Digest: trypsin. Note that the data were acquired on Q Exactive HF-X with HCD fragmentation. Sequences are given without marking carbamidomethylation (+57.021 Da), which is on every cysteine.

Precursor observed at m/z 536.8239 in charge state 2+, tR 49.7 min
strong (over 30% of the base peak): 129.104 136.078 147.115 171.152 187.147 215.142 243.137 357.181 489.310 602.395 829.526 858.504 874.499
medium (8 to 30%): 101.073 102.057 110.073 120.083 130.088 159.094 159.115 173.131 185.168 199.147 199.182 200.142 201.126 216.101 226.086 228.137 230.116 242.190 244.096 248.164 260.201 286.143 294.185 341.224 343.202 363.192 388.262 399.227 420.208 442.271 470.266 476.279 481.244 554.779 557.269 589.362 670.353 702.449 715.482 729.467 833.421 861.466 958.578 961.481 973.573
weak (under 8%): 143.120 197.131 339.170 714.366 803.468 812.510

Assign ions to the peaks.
{"y1 +K": 147.115, "y2 +T": 248.164, "y3 +D": 363.192, "y4 +L": 476.279, "y5 +L": 589.362, "y6 +I": 702.449, "y8 +GD": 874.499, "y9 +V": 973.573, "b2 +VV": 199.147, "y1-H2O": 129.104, "y1-NH3": 130.088, "a2": 171.152}

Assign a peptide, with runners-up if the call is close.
{"VVGDILLDTK": "99%"}
Likely interfering peptide: NETSAFGAYLHMGGR, charge 3, m/z 537.59; its peaks: b2 244.096, y4 420.208, y5 557.269, y6 670.353, y7 833.421, y9 961.481